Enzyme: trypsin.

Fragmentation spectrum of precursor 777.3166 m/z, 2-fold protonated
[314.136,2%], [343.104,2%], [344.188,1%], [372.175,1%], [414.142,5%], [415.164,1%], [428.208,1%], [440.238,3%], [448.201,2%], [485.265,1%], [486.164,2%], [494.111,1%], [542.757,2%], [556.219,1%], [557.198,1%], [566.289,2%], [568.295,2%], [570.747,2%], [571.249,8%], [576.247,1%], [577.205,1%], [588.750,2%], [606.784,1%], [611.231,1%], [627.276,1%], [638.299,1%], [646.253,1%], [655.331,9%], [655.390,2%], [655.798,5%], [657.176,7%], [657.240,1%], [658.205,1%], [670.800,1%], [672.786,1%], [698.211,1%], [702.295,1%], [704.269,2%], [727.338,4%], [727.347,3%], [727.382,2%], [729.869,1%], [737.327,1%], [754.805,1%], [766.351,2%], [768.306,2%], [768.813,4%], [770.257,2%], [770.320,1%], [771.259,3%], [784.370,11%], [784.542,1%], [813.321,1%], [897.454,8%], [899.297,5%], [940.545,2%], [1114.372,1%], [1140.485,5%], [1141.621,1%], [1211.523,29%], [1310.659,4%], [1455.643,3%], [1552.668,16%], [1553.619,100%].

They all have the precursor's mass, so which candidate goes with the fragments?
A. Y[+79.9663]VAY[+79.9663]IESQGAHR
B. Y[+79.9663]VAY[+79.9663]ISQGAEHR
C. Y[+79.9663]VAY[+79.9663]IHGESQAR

Answer: A
Matched fragment ions of the b and y series: 14 for A, 10 for B and 10 for C.

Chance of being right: 99%
Assignments: 343.104 (b2) | 414.142 (b3) | 440.238 (y4) | 486.164 (Y[+79.9663]IE internal) | 557.198 (AY[+79.9663]IE internal) | 568.295 (y5) | 570.747 (y9(2+)) | 638.299 (y6-17) | 655.331 (y6) | 655.798 (y11(2+)) | 657.176 (b4) | 768.306 (precursor-18(2+)) | 770.257 (b5) | 784.370 (y7) | 897.454 (y8) | 899.297 (b6) | 1140.485 (y9) | 1211.523 (y10) | 1553.619 (precursor)